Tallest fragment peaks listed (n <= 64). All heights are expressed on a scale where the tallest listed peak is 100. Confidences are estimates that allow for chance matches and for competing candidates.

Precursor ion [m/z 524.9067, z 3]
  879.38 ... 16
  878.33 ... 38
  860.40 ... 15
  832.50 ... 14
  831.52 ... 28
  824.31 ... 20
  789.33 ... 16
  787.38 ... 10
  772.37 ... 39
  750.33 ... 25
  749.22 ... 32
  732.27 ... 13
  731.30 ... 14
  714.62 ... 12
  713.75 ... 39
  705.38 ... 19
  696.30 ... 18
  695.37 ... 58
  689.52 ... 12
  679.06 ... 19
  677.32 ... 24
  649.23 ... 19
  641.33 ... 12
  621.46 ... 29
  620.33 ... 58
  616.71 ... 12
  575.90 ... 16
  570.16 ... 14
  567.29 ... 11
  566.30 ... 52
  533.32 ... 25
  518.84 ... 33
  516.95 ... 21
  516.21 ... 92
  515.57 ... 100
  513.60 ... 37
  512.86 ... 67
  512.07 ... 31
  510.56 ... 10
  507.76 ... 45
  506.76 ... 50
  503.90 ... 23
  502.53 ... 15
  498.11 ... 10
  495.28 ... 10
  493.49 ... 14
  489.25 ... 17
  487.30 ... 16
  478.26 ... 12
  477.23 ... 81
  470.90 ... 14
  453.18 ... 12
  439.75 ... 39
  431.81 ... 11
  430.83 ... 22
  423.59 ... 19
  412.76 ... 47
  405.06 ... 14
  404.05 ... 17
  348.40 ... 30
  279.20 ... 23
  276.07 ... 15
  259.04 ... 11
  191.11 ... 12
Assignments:
m/z 276.07: y2 +EK
m/z 533.32: y4 +EQ
m/z 620.33: y5 +S
m/z 749.22: y6 +E
m/z 878.33: y7 +E
m/z 439.75: y7++
m/z 453.18: b4
m/z 566.30: b5 +L
m/z 695.37: b6 +E
m/z 348.40: b6++
m/z 824.31: b7 +E
m/z 412.76: b7++
m/z 477.23: b8++ +E
m/z 649.23: b11++ +SEQ
m/z 713.75: b12++ +E
m/z 677.32: b6-H2O
m/z 518.84: precursor-H2O+++
m/z 567.29: b5 isotope
m/z 621.46: y5 isotope
m/z 696.30: b6 isotope
m/z 879.38: y7 isotope
Proposed sequence: HSIDLEEESEQEK, 0.99
Mods: none
Molecular formula: C64H101N17O29
Theoretical neutral mass: 1571.6951 Da
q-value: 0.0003
Protein: Uncharacterized protein (KP509_07G019100, A0A8T2UCG8)
Location: 2261-2273

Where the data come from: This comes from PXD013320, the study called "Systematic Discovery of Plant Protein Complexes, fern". Origin (species): Ceratopteris richardii. Recorded for this sample: run type: fraction series; material: frond extract; extract: native extract, size exclusion chromatography. The protein sample was treated with trypsin for digestion. Instrument used: Orbitrap Fusion. Low-resolution MS/MS; allow 0.5 m/z on fragment masses.